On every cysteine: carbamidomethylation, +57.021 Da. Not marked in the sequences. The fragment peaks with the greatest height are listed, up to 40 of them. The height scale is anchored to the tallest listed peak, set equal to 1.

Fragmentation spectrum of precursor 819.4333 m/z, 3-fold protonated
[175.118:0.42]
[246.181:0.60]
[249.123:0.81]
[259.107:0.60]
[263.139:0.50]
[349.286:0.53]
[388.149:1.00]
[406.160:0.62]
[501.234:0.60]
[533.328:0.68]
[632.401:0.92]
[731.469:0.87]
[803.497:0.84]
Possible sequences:
1) EFELVYNSLTDTELAVVTSVVK	0.60
Neutral mass: 2455.278 Da
Matched peaks: y2 (246.181); y5 (533.328); y6 (632.401); y7 (731.469); b3 (406.160); b2-H2O (259.107); b3-H2O (388.149); b4-H2O (501.234); a2 (249.123); int VY (263.139)

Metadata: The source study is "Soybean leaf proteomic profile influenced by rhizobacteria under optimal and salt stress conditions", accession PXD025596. The sample originates from Glycine max. Sample details: material: leaf; setting: growth chamber, vermiculite; time: 28 days after planting. Protease for the digest: trypsin. For these measurements the instrument was Q Exactive HF.